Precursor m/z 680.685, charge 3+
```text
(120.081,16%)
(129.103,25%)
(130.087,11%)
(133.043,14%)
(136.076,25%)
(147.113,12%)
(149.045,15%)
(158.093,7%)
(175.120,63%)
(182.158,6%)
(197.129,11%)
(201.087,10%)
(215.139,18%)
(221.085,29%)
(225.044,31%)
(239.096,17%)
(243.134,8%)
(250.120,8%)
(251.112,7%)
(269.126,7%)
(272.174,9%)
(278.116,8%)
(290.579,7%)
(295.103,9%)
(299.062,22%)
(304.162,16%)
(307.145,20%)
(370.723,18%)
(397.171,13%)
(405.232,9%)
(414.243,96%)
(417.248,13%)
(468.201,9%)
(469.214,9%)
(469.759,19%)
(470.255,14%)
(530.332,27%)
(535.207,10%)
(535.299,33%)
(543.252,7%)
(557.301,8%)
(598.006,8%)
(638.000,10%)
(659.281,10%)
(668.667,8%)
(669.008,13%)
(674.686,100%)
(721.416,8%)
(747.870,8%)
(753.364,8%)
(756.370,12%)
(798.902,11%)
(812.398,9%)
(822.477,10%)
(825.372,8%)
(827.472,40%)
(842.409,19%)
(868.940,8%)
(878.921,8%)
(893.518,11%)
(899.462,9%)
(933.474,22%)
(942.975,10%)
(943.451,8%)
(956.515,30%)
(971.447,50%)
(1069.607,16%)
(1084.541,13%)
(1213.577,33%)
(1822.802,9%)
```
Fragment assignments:
| m/z | ion |
|---|---|
| 120.08 | immonium F |
| 158.09 | y(1)-NH3 |
| 175.12 | y(1) |
| 201.09 | EA internal |
| 215.14 | EI-CO internal |
| 243.13 | EI internal |
| 304.16 | y(2) |
| 370.72 | b(7) 2+ |
| 405.23 | b(8)-H2O 2+ |
| 414.24 | b(8) 2+ |
| 417.25 | y(3) |
| 469.76 | b(9)-H2O 2+ |
| 535.30 | b(10) 2+ |
| 674.69 | prec-H2O 3+ |
| 812.40 | b(14) 2+ |
| 827.47 | b(8) |
| 868.94 | b(15) 2+ |
| 933.47 | b(16) 2+ |
| 956.52 | b(9) |
| 971.45 | y(7) |
| 1069.61 | b(10) |
| 1084.54 | y(8) |
| 1213.58 | y(9) |
Best hit: LGQLKEASEIFEFMIER
Assignment confidence: probable
Not ruled out: none
Modified residues: none
Chemical formula: C92H146N22O28S
Calculated mass: 2039.0398 Da
Share of listed intensity explained: 53%
Backbone bonds with an ion: 7 of 16
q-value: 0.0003
Order not fixed by the main ion series: L1-A7, F11-M14

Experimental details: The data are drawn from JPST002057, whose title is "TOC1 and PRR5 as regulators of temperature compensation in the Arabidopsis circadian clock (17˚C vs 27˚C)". Sample: Arabidopsis thaliana. The proteins were cleaved with trypsin. Spectra were acquired by HCD fragmentation; the instrument was Orbitrap Exploris 480.